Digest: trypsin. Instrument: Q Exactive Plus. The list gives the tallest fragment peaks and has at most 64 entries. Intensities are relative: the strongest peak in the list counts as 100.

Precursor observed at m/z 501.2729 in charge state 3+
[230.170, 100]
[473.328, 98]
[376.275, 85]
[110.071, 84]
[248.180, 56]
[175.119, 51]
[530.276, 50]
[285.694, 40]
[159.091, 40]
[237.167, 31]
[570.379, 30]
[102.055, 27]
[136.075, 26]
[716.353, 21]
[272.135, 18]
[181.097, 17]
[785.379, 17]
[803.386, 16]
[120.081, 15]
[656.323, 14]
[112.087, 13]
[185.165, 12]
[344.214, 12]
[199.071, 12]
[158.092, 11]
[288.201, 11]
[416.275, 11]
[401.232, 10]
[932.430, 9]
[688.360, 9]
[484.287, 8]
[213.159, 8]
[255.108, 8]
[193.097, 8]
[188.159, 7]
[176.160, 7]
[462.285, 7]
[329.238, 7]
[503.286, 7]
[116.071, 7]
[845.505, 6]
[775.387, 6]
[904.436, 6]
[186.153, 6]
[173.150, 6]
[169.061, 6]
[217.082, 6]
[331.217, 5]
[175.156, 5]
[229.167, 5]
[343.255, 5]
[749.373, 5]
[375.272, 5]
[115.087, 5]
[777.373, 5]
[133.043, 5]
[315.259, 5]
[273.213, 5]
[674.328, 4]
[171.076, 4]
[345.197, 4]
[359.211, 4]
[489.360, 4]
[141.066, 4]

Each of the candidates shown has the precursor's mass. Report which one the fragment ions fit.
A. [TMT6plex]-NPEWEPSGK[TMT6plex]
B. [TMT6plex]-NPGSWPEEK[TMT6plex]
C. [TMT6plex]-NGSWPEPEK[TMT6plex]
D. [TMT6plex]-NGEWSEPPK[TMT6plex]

D fits best. Count the b and y ions that match: 2 for A, 2 for B, 3 for C and 11 for D.

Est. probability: 99%
Labelled peaks:
376.275 y1
473.328 y2
237.167 y2(2+)
570.379 y3
285.694 y3(2+)
344.214 b1
401.232 b2
530.276 b3
716.353 b4
803.386 b5
932.430 b6
785.379 b5-H2O
688.360 a4
775.387 a5
904.436 a6
199.071 internal SE-H2O
217.082 internal SE
102.055 imm E
159.091 imm W
230.170 whole tag